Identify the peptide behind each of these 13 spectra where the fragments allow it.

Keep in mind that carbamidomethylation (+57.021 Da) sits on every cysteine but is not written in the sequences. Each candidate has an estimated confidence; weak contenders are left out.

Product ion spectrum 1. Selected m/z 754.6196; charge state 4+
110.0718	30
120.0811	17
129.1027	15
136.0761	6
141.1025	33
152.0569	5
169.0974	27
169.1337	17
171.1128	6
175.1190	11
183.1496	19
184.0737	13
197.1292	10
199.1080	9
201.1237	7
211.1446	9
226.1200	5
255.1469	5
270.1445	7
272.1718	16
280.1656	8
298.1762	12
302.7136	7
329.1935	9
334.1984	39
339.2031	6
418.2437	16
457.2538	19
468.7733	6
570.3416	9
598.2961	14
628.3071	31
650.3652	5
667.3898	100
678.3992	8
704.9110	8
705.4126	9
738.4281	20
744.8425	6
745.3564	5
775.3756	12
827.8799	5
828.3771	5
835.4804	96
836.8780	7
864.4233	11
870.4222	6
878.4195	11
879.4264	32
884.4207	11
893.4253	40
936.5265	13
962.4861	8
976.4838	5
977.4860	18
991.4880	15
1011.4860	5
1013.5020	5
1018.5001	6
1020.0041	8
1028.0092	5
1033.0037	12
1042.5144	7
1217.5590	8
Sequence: S(ph)SRVTDFPTEDDRPSLPVTPAPIQGPR - 0.45; SS(ph)RVTDFPTEDDRPSLPVTPAPIQGPR - 0.30; SSRVT(ph)DFPTEDDRPSLPVTPAPIQGPR - 0.20
Too few site-determining ions to place the modification firmly.
Annotation (first sequence):
ion	m/z
y6	667.3898
y8	835.4804
b16-98^2+	893.4253
y6^2+	334.1984
internal-PA-28	141.1025
b6-98	628.3071
internal-PA	169.0974
y7	738.4281
y4	457.2538
internal-LP-28	183.1496
imm. F	120.0811
internal-PV-28	169.1337
y2	272.1718
y8^2+	418.2437
b18-98^2+	991.4880
y9	936.5265
b7-98	775.3756
internal-PSL	298.1762
y1	175.1190
internal-PV	197.1292
y5	570.3416
internal-PT	199.1080
y3	329.1935
internal-LP	211.1446
internal-PSL-18	280.1656
internal-VT	201.1237
internal-TPA	270.1445
b15-98^2+	836.8780
internal-PIQ	339.2031
b13-98^2+	744.8425
internal-PT-28	171.1128
y6-17	650.3652
b13-98^2+ 13C	745.3564
y2-17	255.1469

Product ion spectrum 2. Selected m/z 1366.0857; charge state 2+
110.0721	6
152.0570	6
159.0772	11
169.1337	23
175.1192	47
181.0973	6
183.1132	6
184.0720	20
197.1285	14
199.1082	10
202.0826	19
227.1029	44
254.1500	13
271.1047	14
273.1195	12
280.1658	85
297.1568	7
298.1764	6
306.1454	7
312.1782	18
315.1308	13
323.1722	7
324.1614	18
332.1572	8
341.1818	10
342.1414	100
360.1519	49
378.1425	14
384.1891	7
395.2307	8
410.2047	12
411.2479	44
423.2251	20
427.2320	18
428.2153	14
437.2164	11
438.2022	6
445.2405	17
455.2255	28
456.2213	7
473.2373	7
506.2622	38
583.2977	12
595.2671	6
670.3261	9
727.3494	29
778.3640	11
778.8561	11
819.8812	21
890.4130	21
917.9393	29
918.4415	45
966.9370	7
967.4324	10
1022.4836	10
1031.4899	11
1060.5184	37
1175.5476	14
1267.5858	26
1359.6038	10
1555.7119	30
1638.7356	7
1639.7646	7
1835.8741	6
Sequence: unassigned

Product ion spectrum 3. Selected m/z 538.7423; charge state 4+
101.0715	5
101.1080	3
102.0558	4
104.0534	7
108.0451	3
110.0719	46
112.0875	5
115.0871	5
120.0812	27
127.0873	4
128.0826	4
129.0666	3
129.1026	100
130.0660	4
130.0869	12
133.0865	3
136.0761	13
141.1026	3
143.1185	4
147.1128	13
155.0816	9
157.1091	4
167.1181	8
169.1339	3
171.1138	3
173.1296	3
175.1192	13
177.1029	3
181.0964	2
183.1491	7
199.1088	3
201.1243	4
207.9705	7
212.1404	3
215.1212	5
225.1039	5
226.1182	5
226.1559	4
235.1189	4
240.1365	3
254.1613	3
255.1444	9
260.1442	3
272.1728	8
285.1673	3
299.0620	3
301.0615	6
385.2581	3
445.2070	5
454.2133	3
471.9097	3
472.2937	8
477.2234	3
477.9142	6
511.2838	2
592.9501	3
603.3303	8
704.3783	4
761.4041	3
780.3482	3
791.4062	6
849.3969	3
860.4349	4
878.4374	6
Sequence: KMPGAGGHYS(ph)AHSSTMSLPR - 0.85; KMPGAGGHYSAHS(ph)STMSLPR - 0.10
Too few site-determining ions to place the modification firmly.
Annotation (first sequence):
ion	m/z
imm. H	110.0719
y1	175.1192
imm. Y	136.0761
y2-17	255.1444
y5	603.3303
y4	472.2937
y2	272.1728
imm. M	104.0534
y8	878.4374
y7	791.4062
internal-PGA	226.1182
imm. R-17	112.0875
y6	704.3783
y8-18	860.4349
y1-18	157.1091
y17-98^2+	849.3969
b2	260.1442
internal-PGAGGH	477.2234
y3	385.2581
y2-18	254.1613
a1	101.1080

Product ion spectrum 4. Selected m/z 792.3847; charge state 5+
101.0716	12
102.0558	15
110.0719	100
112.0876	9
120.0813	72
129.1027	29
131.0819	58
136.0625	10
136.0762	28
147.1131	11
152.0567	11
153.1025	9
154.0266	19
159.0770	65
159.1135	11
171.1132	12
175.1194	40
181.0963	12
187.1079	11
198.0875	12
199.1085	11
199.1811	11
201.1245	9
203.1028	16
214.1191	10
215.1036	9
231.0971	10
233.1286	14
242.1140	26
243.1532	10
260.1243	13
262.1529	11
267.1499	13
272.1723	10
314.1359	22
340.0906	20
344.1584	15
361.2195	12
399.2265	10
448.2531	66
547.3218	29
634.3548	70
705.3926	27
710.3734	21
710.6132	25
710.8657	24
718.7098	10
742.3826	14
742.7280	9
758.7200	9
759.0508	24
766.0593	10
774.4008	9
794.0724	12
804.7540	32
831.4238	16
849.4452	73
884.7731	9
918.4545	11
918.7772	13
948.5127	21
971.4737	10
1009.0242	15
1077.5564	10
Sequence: unassigned

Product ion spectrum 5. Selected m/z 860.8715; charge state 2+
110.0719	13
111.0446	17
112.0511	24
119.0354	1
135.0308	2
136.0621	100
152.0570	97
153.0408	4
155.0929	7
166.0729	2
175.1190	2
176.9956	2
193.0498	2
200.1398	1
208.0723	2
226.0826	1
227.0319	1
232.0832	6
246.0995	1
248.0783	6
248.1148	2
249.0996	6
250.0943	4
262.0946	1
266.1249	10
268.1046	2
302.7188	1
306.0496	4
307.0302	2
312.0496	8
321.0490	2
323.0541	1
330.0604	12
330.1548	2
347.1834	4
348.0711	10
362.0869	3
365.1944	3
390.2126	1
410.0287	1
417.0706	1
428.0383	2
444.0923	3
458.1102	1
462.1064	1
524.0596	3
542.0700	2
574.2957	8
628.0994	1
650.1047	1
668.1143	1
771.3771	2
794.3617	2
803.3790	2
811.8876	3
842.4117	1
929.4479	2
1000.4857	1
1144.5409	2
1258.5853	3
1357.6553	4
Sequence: HQVNGSASAGAS(ph)PSGTGR - 0.95
Annotation:
ion	m/z
imm. H	110.0719
b2	266.1249
y6	574.2957
b2-17	249.0996
y16-98	1357.6553
b3-18	347.1834
y15-98	1258.5853
b3	365.1944
p-98^2+	811.8876
b2-18	248.1148
y9-98	771.3771
y11-98	929.4479
y14-98	1144.5409
y1	175.1190
y4	390.2126
y10-98	842.4117
y12-98	1000.4857

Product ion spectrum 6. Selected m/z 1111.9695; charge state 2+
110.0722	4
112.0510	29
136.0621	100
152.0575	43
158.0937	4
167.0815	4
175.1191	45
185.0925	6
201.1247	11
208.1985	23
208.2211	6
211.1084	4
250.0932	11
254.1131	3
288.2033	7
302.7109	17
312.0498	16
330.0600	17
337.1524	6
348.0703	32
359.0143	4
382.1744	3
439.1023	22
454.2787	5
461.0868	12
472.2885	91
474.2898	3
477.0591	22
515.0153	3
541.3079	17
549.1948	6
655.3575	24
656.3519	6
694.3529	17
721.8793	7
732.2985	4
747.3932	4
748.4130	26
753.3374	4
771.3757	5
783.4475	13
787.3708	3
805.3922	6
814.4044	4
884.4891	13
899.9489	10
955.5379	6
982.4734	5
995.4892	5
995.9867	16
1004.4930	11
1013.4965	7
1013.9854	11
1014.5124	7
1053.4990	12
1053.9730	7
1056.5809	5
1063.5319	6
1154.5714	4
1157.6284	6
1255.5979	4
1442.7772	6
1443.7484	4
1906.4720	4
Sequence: no confident match

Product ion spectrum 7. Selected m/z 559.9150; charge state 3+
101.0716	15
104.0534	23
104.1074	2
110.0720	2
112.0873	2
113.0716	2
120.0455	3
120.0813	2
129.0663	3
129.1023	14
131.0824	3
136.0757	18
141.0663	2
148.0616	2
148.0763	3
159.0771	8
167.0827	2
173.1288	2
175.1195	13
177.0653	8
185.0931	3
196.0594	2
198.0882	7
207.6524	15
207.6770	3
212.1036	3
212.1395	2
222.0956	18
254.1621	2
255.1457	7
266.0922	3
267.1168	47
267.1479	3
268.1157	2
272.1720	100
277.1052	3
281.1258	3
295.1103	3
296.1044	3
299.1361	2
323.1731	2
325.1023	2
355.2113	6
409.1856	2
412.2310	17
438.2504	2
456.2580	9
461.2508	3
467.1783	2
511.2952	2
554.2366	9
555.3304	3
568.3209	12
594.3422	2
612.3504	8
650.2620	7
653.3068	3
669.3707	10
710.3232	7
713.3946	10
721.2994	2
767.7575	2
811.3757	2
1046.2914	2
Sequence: MYGTGTGAQTGVTT(ph)PR - 0.98
Annotation:
ion	m/z
y2	272.1720
a2	267.1168
imm. M	104.0534
imm. Y	136.0757
imm. Q	101.0716
y1	175.1195
y7-98	713.3946
y4-98	456.2580
y4	554.2366
y6-98	612.3504
internal-GT	159.0771
y6	710.3232
y2-17	255.1457
b7-18	650.2620
y3-98	355.2113
y5	653.3068
internal-GA	129.0663
internal-GT-28	131.0824
b2	295.1103
y5-98	555.3304
b2-18	277.1052
a2 13C	268.1157
b8-18	721.2994
y7	811.3757
y2-18	254.1621
internal-GT-18	141.0663
imm. R-17	112.0873

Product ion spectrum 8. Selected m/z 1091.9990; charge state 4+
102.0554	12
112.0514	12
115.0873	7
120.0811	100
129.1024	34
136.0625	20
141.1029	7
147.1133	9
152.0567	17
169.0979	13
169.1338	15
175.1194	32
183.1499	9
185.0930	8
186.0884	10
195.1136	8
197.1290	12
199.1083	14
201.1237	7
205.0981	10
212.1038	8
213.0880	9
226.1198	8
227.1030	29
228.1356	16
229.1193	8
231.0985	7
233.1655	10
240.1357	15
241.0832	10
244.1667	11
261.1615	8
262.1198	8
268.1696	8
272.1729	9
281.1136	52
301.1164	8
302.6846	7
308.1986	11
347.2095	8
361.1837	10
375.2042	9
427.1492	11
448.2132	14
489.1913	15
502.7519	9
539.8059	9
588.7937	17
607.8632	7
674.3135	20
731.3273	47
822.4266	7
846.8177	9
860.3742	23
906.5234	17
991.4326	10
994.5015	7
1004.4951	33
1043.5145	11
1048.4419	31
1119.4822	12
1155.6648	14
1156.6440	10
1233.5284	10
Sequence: no confident match

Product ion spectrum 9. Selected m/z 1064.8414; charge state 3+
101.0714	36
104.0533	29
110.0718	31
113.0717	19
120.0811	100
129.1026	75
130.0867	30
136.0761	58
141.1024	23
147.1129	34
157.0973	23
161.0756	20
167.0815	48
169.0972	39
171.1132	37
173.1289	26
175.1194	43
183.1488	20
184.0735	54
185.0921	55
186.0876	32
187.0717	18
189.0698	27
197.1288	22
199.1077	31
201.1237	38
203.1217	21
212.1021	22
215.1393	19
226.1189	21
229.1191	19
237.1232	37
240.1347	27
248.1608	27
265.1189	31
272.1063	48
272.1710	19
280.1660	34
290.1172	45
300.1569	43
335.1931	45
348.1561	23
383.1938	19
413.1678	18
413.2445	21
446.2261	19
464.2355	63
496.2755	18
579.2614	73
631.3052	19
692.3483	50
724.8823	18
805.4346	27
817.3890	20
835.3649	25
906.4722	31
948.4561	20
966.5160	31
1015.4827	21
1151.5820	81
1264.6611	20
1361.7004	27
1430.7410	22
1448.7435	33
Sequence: no reliable match

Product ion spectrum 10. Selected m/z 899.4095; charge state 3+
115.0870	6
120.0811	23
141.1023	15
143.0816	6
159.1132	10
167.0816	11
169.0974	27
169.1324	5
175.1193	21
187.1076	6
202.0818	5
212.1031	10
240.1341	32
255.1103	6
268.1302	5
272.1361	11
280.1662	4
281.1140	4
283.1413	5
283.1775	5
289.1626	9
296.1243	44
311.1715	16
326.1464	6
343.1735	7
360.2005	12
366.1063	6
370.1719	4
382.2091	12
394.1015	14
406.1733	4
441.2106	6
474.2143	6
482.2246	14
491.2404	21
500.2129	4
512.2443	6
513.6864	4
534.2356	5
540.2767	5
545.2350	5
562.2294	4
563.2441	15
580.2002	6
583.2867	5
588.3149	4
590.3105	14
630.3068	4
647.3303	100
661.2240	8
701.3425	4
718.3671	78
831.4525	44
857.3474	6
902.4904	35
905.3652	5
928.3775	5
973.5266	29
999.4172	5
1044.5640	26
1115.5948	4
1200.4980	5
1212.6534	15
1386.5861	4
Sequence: SVPS(ph)EPST(ph)PVAASNPAAAAIAGVMANR - 0.25; S(ph)VPSEPST(ph)PVAASNPAAAAIAGVMANR - 0.20; SVPS(ph)EPSTPVAAS(ph)NPAAAAIAGVMANR - 0.15; SVPS(ph)EPS(ph)TPVAASNPAAAAIAGVMANR - 0.10
Too few site-determining ions to place the modification firmly.
Annotation (first sequence):
ion	m/z
y6	647.3303
y7	718.3671
y8	831.4525
y9	902.4904
internal-PAA	240.1341
y10	973.5266
b2-18	169.0974
y11	1044.5640
y4	491.2404
y1	175.1193
internal-PAAA	311.1715
y13	1212.6534
y5	590.3105
internal-PS(ph)E	394.1015
b5-98	482.2246
y3	360.2005
internal-PAAAA	382.2091
y2-17	272.1361
a2	159.1132
internal-NP	212.1031
y2	289.1626
y3-17	343.1735
internal-AA	143.0816
b2	187.1076
internal-AA-28	115.0870
internal-PST(ph)	366.1063
b5	580.2002
y4-17	474.2143
internal-NPA	283.1413
internal-PVAASN	540.2767
internal-SN	202.0818
y6-17	630.3068
b14-98	1386.5861
internal-ASNP	370.1719
internal-PST(ph)PV	562.2294
y12	1115.5948
y7-17	701.3425

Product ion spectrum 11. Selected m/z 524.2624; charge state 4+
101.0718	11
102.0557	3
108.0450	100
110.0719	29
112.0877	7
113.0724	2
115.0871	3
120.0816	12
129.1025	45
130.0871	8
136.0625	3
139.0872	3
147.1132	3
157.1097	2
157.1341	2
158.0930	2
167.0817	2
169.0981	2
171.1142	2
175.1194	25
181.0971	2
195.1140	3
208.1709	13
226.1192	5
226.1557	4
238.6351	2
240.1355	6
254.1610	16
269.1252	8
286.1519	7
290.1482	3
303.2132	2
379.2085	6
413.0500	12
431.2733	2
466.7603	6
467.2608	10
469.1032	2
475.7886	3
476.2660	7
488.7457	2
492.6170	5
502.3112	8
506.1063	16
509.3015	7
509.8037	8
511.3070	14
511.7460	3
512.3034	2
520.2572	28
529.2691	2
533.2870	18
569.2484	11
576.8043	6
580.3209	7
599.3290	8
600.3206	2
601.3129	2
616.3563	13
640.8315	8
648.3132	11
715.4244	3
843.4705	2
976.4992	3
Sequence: unknown

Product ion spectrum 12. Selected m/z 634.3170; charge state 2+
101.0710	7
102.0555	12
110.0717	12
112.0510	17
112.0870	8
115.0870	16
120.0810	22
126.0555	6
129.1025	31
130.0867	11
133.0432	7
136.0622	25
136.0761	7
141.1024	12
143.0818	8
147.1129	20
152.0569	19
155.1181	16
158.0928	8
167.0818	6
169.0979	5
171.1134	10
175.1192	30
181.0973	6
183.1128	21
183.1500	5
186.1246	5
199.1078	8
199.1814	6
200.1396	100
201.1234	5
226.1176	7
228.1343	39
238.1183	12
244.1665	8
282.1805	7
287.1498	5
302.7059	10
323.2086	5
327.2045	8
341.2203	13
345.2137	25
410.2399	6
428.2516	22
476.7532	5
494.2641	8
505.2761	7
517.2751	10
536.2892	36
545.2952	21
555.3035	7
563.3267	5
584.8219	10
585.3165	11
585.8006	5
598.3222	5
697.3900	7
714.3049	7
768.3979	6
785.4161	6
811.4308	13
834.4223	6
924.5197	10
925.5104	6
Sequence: NLLNVSTT(ph)PTK - 0.80; NLLNVS(ph)TTPTK - 0.15
Too few site-determining ions to place the modification firmly.
Annotation (first sequence):
ion	m/z
a2	200.1396
b2	228.1343
y1-18	129.1025
y3	345.2137
y4-98	428.2516
y1	147.1129
b3	341.2203
y1-17	130.0867
y3-18	327.2045
y6	714.3049
b3-18	323.2086

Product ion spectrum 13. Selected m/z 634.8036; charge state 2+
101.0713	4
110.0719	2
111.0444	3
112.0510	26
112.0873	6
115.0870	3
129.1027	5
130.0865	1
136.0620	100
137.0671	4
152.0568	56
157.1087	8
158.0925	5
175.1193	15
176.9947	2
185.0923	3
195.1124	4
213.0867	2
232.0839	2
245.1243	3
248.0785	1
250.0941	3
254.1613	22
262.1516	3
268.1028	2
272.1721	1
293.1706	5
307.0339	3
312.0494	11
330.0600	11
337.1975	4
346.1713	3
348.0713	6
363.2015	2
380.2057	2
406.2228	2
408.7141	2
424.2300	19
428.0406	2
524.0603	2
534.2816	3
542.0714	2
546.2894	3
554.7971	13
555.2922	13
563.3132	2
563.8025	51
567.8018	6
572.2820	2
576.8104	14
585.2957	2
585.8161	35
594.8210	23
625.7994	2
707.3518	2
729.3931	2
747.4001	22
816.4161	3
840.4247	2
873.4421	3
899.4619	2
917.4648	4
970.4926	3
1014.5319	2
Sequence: RPTS(ph)PSTVTSR - 0.95
Annotation:
ion	m/z
p-98^2+	585.8161
b2	254.1613
y7	747.4001
b4-98	424.2300
y1	175.1193
y1-18	157.1087
imm. R-17	112.0873
y1-17	158.0925
b3-18	337.1975
y9-98	917.4648
y8-98	816.4161
y3-17	346.1713
y2-17	245.1243
y5-17	546.2894
y2	262.1516
p-18^2+	625.7994
y5	563.3132
y10-98	1014.5319
y8-98^2+	408.7141
y7-18	729.3931
y3	363.2015

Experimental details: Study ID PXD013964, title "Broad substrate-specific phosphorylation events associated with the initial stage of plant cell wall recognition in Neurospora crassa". Organism of origin: Neurospora crassa. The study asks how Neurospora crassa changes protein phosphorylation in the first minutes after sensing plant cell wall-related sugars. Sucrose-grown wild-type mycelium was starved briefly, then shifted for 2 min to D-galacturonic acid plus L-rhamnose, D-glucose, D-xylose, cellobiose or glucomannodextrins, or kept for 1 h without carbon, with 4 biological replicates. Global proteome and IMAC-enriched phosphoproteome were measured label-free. The instrument in this experiment was Q Exactive.